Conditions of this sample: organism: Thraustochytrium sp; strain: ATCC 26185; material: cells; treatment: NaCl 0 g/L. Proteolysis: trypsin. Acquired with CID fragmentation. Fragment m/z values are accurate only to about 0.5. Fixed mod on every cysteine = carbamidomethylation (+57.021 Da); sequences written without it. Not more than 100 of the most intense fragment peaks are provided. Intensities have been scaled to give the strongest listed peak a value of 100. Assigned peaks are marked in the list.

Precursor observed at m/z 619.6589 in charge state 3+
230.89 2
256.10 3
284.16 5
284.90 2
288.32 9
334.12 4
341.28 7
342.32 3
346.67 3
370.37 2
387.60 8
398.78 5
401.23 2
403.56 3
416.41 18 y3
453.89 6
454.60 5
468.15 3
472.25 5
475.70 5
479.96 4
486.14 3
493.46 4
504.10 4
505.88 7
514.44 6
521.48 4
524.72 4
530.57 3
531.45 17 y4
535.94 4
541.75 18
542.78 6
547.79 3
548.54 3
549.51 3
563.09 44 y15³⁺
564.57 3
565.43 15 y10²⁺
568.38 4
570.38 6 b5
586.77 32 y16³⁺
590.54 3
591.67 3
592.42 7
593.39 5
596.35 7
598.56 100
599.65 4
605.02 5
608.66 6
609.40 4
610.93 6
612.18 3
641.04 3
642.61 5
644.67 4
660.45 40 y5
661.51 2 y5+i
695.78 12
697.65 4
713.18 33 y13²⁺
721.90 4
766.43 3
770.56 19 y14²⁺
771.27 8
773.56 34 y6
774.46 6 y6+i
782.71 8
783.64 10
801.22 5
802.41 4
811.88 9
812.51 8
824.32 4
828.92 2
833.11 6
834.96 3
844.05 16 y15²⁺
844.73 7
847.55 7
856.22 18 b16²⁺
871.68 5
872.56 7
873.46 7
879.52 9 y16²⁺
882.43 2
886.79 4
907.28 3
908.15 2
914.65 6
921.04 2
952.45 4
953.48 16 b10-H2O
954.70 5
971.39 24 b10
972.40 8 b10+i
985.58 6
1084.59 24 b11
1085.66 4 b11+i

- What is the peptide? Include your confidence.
  1. VAM[Oxidation]DHASTAALLEDLRK, high, 99%

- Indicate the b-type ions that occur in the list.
  b5, b10, b11 and b16.

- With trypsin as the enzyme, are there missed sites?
  missed=1; after R16.

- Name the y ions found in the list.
  y3, y4, y5, y6, y10, y13, y14, y15 and y16.